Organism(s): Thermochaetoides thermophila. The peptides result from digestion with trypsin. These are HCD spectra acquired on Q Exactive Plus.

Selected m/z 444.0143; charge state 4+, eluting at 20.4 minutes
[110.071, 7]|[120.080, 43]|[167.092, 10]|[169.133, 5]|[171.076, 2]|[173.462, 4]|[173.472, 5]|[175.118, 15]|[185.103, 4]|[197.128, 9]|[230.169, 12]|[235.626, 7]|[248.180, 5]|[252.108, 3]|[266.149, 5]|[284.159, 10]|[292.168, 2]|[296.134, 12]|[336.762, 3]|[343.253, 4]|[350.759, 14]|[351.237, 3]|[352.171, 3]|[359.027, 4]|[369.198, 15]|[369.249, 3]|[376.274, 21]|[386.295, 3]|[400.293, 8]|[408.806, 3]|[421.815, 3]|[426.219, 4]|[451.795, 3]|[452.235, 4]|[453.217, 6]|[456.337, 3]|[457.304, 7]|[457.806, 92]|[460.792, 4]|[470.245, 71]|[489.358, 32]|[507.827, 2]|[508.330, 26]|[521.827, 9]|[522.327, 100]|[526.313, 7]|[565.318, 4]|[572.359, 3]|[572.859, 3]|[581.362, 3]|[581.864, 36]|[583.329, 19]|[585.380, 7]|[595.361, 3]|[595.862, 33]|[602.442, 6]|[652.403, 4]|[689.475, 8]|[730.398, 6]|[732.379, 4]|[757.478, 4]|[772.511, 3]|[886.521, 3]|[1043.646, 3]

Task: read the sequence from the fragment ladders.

For the precursor at m/z 444.0143 in charge state 4+, the neutral mass is 1772.028 Da.

Here is the y series, read from the C-terminus and starting from water plus a proton (19.018):
y1 175.118: +156.100 = R
y2 369.198: +194.080 = H(+57.02)
y3 470.245: +101.047 = T
y4 583.329: +113.084 = L/I
y5 730.398: +147.069 = F
Gap between the last y ion and the whole peptide (MH+): 1042.64 = an unassigned stretch

b series read N-terminus first; origin at a proton (1.007):
b1 343.253: +342.246 = L/I with the terminal +229.16
b ion 1043.646: +700.393 = an unassigned stretch

The steps fix (+229.16)-L[gap 700.393]FLTH(+57.02)R, where a mass stands for residues that they leave open. Leu and Ile weigh the same, so both are written L.

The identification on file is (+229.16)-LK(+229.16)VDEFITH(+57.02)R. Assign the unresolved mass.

K(+229.16)VDE weighs 700.396, for the gap of 700.393.
Its calculated mass is 1772.035 Da, and the precursor gives 1772.028.

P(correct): 90%
Fragment matches: 175.118: y1 | 369.198: y2 | 185.103: y2++ | 470.245: y3 | 235.626: y3++ | 583.329: y4 | 292.168: y4++ | 730.398: y5 | 343.253: b1 | 350.759: b2++ | 400.293: b3++ | 457.806: b4++ | 1043.646: b5 | 522.327: b5++ | 595.862: b6++ | 652.403: b7++ | 352.171: y2-NH3 | 452.235: y3-H2O | 453.217: y3-NH3 | 565.318: y4-H2O | 296.134: internal TH(+57.02) | 572.359: internal K(+229.16)VD | 110.071: Imm-H | 120.080: Imm-F | 230.169: cleaved tag